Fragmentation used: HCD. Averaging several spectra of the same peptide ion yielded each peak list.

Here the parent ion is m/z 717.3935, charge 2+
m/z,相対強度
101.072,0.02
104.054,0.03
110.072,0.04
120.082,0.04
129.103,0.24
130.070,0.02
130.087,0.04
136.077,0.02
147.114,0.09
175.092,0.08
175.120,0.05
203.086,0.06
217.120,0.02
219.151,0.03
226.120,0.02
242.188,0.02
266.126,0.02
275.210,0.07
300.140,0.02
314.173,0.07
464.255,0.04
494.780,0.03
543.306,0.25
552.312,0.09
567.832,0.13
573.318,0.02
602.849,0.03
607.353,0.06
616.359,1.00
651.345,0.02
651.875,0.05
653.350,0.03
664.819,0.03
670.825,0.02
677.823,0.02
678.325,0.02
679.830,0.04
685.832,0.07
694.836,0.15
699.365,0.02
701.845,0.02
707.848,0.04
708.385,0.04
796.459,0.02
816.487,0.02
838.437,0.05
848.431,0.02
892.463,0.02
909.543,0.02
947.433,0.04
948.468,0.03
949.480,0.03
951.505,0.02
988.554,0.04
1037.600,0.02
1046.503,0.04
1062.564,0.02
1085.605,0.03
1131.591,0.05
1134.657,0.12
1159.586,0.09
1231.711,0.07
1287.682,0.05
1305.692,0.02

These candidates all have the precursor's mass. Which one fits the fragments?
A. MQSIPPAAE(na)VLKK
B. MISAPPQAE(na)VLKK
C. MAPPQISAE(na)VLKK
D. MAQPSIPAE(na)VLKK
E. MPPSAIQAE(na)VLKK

C, that is, MAPPQISAE(na)VLKK.

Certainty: 0.99
Peak annotations:
147.114	y1
275.210	y2
796.459	y7
909.543	y8
1037.600	y9
1134.657	y10
567.832	y10(2+)
1231.711	y11
616.359	y11(2+)
651.875	y12(2+)
203.086	b2
300.140	b3
947.433	b9
1046.503	b10
1159.586	b11
1287.682	b12
129.103	y1-18
130.087	y1-17
607.353	y11-18(2+)
175.092	a2
1131.591	a11
226.120	internal PQ
242.188	internal LK
101.072	Imm-Q
104.054	Imm-M